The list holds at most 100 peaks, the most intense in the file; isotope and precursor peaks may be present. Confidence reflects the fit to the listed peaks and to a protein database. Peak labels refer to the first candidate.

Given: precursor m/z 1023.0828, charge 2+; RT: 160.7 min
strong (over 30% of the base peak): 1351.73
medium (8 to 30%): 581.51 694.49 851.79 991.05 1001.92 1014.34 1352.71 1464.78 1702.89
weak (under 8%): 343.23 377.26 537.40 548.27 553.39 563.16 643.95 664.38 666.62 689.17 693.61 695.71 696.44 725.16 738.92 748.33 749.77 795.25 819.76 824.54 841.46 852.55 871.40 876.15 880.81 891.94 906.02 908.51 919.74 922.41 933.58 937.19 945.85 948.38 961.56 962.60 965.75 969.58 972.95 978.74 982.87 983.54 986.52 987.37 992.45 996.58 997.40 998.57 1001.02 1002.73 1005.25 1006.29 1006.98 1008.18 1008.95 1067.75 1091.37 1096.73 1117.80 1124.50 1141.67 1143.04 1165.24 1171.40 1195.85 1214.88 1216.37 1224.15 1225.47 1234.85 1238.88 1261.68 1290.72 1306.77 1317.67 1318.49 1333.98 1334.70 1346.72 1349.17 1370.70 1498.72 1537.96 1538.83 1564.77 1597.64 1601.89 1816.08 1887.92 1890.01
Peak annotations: 1141.67 (y9), 1351.73 (y11), 1464.78 (y12), 1601.89 (y13), 1702.89 (y14), 851.79 (y14²⁺), 343.23 (b1), 581.51 (b3), 694.49 (b4), 1067.75 (b7), 961.56 (y8-NH3), 1124.50 (y9-NH3), 1334.70 (y11-NH3), 553.39 (a3), 1014.34 (precursor-H2O²⁺), 1352.71 (y11 M+1)
Leading candidate: [+229.1629]-ITHIPLYFVNAQFPR, probability 0.99
PTMs: a TMT 6/10/11-plex tag on the N-terminus
Molecular formula: C96[13C]4H150N23[15N]O22
Calculated monoisotopic mass: 2044.1461 Da
Precursor mass error: +2.4 ppm
Intensity explained: 43%
Backbone bonds with an ion: 6 of 14
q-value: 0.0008
Organism: Mus musculus
Precursor neutral mass: 2044.151 Da
Residues the ladder does not order: P5-L6, F8-R15

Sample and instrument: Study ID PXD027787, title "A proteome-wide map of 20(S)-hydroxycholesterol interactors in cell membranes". Sampled organism(s): Mus musculus. The sample: strain: NIH3T3; material: cell lysate; extract: biotinylated 20(S)-hydroxycholesterol probe pulldown; method: TMT6plex labelling, real-time search. The digest was prepared with trypsin. The peptide ions were fragmented by CID. MS2 resolution: low (0.5 m/z tolerance).